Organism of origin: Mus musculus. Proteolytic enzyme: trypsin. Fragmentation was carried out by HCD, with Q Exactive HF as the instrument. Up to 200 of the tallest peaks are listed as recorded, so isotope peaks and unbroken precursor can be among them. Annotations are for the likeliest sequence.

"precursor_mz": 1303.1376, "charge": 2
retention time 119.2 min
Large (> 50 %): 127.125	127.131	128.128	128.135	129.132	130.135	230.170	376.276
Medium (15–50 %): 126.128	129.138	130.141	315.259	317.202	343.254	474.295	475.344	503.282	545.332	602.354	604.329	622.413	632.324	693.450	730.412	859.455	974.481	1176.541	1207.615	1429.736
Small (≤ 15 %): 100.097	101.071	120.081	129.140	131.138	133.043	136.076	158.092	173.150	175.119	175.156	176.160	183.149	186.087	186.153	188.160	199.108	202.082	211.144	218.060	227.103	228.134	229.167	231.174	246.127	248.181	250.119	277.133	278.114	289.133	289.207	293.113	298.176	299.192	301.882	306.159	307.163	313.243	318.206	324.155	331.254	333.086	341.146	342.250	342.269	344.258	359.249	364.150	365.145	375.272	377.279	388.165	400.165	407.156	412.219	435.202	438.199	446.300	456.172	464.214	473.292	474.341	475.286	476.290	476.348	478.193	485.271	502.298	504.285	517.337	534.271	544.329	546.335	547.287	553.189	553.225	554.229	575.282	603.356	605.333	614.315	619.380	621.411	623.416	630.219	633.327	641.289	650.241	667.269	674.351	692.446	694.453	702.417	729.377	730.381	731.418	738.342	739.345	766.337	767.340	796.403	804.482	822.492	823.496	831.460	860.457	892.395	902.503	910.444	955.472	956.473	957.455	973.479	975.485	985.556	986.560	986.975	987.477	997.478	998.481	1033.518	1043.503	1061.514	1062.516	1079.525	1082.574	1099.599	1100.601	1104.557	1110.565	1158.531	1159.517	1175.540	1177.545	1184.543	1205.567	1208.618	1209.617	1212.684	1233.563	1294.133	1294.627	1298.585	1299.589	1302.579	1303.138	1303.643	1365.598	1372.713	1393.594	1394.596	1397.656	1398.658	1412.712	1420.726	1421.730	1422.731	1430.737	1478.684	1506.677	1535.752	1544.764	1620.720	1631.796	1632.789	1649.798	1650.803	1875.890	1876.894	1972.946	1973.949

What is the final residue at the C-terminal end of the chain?
It is lysine (K).

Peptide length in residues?
Residue count: 19.

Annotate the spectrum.
imm(Q)	101.071
imm(F)	120.081
reporter	126.128
reporter	127.125
reporter	127.131
reporter	128.128
reporter	128.135
reporter	129.132
reporter	129.138
reporter	129.140
reporter	130.135
reporter	130.141
reporter	131.138
imm(C(cam))	133.043
imm(Y)	136.076
int(GQ-CO)	158.092
int(GQ)	186.087
int(GC[+57.0215])	218.060
int(IN)	228.134
cleaved tag	230.170
cleaved tag isotope	231.174
int(NY-CO)	250.119
int(NY)	278.114
int(YE)	293.113
a1	315.259
int(N[+0.9840]GC[+57.0215])	333.086
b1	343.254
b1 isotope	344.258
y1-NH3	359.249
int(YEA)	364.150
y1	376.276
y1 isotope	377.279
int(C[+57.0215]IN)	388.165
int(NYE)	407.156
a2	446.300
b2	474.295
y2	475.344
y2 isotope	476.348
int(NYEA)	478.193
a3	517.337
b3	545.332
b3 isotope	546.335
b4	602.354
b4 isotope	603.356
y3	622.413
y3 isotope	623.416
y4	693.450
y4 isotope	694.453
a5	702.417
b5	730.412
b5 isotope	731.418
y5-H2O	804.482
y5	822.492
y5 isotope	823.496
a6	831.460
b6	859.455
b6 isotope	860.457
b7-NH3	957.455
b7	974.481
b7 isotope	975.485
y6	985.556
y6 isotope	986.560
a8	1033.518
b8-H2O	1043.503
b8	1061.514
b8 isotope	1062.516
y7-NH3	1082.574
y7	1099.599
y7 isotope	1100.601
b9-H2O	1158.531
b9-NH3	1159.517
b9	1176.541
b9 isotope	1177.545
a10	1205.567
y8	1212.684
b10	1233.563
precursor-H2O²⁺	1294.133
precursor-H2O²⁺ isotope	1294.627
precursor²⁺	1303.138
precursor²⁺ isotope	1303.643
a11	1365.598
y9	1372.713
b11	1393.594
b11 isotope	1394.596
y10-NH3	1412.712
y10	1429.736
y10 isotope	1430.737
a12	1478.684
b12	1506.677
y11	1544.764
b13	1620.720
y12	1631.796
y12 isotope	1632.789

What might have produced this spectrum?
[+229.1629]-LMAGQEDSN[+0.9840]GC[+57.0215]INYEAFVK[+229.1629]
Estimated confidence: almost certain